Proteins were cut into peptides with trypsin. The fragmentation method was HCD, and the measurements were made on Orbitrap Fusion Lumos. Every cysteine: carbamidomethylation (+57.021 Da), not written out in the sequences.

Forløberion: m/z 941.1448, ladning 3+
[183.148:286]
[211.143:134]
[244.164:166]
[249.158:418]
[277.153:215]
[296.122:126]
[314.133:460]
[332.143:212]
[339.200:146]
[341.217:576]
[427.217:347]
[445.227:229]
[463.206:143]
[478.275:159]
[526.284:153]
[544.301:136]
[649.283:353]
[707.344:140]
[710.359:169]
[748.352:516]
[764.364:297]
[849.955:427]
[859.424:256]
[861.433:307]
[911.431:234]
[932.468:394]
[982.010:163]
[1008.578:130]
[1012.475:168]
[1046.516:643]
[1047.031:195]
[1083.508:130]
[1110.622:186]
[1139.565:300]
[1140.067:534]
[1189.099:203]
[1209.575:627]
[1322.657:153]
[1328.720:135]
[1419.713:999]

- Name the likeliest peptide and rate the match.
  ETTIVWEKETGKPIYNAIVWQCR, 99%

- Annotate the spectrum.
  183.148 internal PI-CO, 211.143 internal PI, 249.158 internal IY-CO, 277.153 internal IY, 314.133 b3-H2O, 332.143 b3, 427.217 b4-H2O, 445.227 b4, 463.206 y3, 526.284 b5-H2O, 544.301 b5, 649.283 y4, 710.359 y11²⁺, 748.352 y5, 859.424 b7, 861.433 y6, 932.468 y7, 982.010 y16²⁺, 1046.516 y8, 1139.565 y18²⁺, 1140.067 y18²⁺ iso1, 1189.099 y19²⁺, 1209.575 y9, 1322.657 y10, 1419.713 y11